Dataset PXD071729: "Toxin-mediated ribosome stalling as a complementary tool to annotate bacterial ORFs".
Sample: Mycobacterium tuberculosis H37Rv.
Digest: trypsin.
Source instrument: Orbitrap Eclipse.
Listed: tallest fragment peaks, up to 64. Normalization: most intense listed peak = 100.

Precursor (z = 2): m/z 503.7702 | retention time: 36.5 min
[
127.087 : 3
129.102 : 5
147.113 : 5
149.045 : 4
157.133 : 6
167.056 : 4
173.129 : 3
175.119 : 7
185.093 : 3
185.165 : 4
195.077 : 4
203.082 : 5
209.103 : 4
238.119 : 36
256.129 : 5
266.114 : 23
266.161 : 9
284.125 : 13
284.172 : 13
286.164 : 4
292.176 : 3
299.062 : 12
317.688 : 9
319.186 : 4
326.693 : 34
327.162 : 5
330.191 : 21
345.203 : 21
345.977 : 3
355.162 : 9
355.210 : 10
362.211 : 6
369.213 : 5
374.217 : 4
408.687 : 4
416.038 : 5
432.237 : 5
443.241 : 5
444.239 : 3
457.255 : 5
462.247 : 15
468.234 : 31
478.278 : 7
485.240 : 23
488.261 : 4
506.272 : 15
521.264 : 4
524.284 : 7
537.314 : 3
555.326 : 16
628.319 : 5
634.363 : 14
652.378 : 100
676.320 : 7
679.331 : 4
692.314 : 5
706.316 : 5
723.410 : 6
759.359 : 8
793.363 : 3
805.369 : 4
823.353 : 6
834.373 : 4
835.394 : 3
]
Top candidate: [-17.0265]-QTAAPSIAHK - 0.99
Elemental formula: C44H71N13O14; Precursor error: +1.5 ppm; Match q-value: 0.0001; Protein match: 3-methyl-2-oxobutanoate dehydrogenase subunit alpha (bkdA, P9WIS3); Species: Mycobacterium tuberculosis; Precursor neutral mass: 1005.526 Da; Order not shown by the fragments: Q1-A3, S6-I7
Peak labels:
ion	m/z
y1-H2O	129.102
y1	147.113
a2	185.093
b2-H2O	195.077
int. AH	209.103
a3	256.129
b3-H2O	266.114
y2-H2O	266.161
b3	284.125
y2	284.172
y6-H2O 2+	317.688
y6 2+	326.693
b4	355.162
y3	355.210
y7 2+	362.211
int. APSI	369.213
int. PSIAH	506.272
y5-H2O	537.314
y5	555.326
y6-H2O	634.363
y6	652.378
y7	723.410